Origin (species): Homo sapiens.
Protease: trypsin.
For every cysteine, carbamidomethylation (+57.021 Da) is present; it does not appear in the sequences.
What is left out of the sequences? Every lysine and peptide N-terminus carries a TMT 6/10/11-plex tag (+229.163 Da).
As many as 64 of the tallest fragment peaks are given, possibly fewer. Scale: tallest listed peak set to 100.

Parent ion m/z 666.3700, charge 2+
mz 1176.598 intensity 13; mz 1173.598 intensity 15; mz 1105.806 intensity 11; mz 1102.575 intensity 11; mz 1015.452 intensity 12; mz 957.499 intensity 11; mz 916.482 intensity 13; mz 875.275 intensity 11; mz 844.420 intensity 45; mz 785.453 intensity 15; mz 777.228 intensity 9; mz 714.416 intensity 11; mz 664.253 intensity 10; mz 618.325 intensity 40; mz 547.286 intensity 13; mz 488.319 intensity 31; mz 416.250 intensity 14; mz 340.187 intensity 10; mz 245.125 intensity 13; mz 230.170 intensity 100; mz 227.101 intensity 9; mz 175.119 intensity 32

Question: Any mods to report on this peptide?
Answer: No, none.

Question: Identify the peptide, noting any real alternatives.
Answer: WMAPELISR
Est. probability: 99%

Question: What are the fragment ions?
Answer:
mz,ion
175.119,y(1)
227.101,PE internal
230.170,cleaved tag
245.125,y(2)-NH3
340.187,PEL internal
416.250,b(1)
488.319,y(4)
547.286,b(2)
618.325,b(3)
714.416,y(6)
785.453,y(7)
844.420,b(5)
916.482,y(8)
957.499,b(6)

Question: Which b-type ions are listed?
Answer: b1, b2, b3, b5 and b6.